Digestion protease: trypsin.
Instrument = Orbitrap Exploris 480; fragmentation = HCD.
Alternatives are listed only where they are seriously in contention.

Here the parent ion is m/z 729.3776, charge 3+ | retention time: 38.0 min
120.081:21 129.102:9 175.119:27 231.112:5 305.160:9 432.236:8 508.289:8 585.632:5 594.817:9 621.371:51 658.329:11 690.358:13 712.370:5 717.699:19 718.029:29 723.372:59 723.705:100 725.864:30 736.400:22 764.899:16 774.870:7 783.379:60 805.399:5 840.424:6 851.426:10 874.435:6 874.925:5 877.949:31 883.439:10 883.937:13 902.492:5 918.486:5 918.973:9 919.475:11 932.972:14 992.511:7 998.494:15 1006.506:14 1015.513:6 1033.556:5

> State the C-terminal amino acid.
Arginine, R.

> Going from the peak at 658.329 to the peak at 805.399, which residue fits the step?
For a gap of 147.070, the match is phenylalanine (F), with residue mass 147.068.

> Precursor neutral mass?
From (m/z − 1.00728) × 3 we get 2185.111 Da.

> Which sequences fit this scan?
QFRPEFLNRFDDISVFR
Estimated confidence: confident, 99%

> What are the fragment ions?
* 175.119 = y1
* 508.289 = y4
* 621.371 = y5
* 736.400 = y6
* 851.426 = y7
* 998.494 = y8
* 764.899 = y12^2+
* 877.949 = y14^2+
* 585.632 = y14^3+
* 432.236 = b3
* 658.329 = b5
* 805.399 = b6
* 918.486 = b7
* 594.817 = b9^2+
* 725.864 = b11^2+
* 783.379 = b12^2+
* 883.439 = b14^2+
* 932.972 = b15^2+
* 1006.506 = b16^2+
* 305.160 = y2-NH3
* 774.870 = b12-NH3^2+
* 874.435 = b14-H2O^2+
* 874.925 = b14-NH3^2+
* 723.372 = p-H2O^3+
* 723.705 = p-NH3^3+
* 120.081 = imm. F
* 883.937 = b14^2+ 13C